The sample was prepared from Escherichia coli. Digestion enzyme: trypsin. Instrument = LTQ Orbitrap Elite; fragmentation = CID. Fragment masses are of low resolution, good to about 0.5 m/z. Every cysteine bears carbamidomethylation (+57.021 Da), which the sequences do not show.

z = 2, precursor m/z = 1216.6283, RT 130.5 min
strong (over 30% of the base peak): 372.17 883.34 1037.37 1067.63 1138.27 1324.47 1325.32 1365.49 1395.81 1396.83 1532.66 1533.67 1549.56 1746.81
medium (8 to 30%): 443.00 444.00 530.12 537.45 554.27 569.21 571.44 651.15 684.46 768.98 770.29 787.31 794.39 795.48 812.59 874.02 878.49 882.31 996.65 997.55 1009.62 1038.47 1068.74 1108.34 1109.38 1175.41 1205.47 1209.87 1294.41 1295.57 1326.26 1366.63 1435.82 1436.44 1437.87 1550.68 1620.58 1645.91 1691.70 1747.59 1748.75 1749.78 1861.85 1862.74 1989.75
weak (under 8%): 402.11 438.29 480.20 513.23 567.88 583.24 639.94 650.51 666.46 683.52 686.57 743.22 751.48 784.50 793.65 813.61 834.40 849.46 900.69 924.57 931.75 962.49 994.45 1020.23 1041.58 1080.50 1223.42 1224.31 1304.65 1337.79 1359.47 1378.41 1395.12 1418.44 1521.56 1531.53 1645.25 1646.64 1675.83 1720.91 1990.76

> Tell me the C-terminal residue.
Lysine, i.e. K.

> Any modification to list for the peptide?
Yes, it bears cyclisation to pyroglutamate on the N-terminus.

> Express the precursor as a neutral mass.
2431.242 Da, obtained as 2 × (m/z − 1.00728).

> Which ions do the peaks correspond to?
372.17 is y4+, 684.46 is y7+, 883.34 is y9+, 996.65 is y10+, 1067.63 is y11+, 1138.27 is y12+, 1324.47 is y14+, 1395.81 is y15+, 1532.66 is y16+, 1645.91 is y17+, 1746.81 is y18+, 874.02 is y18++, 530.12 is b5+, 787.31 is b8+, 1037.37 is b10+, 1108.34 is b11+, 1223.42 is b12+, 1294.41 is b13+, 1365.49 is b14+, 1436.44 is b15+, 1549.56 is b16+, 1620.58 is b17+, 1861.85 is b19+, 554.27 is y6-NH3+, 794.39 is y8-H2O+, 569.21 is b6-H2O+, 768.98 is b8-H2O+, 770.29 is b8-NH3+, 882.31 is b9-H2O+, 1020.23 is b10-NH3+, 1205.47 is b12-H2O+, 1418.44 is b15-H2O+, 1531.53 is b16-H2O+, 1080.50 is a11+, 1521.56 is a16+, 443.00 is b4+ or y5+, 1989.75 is b20+ or y21+, 795.48 is y8-H2O+ iso1, 1038.47 is b10+ iso1, 1068.74 is y11+ iso1, 1109.38 is b11+ iso1, 1295.57 is b13+ iso1, 1325.32 is y14+ iso1, 1366.63 is b14+ iso1, 1396.83 is y15+ iso1, 1533.67 is y16+ iso1, 1550.68 is b16+ iso1, 1862.74 is b19+ iso1

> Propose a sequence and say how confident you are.
#1 [-17.0265]-QMAESGVTLHADAAALAQLQAGPAK (very high, 99%)

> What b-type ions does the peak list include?
b5, b8, b10, b11, b12, b13, b14, b15, b16, b17 and b19.

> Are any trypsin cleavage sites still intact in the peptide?
No missed cleavages.

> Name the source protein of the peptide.
Gamma-glutamyl phosphate reductase (proA, P07004), residues 276 to 300.

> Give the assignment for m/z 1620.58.
The peak at m/z 1620.58 is the ion b17+, which here means the first 17 residues (QMAESGVTLHADAAALA), charge 1+.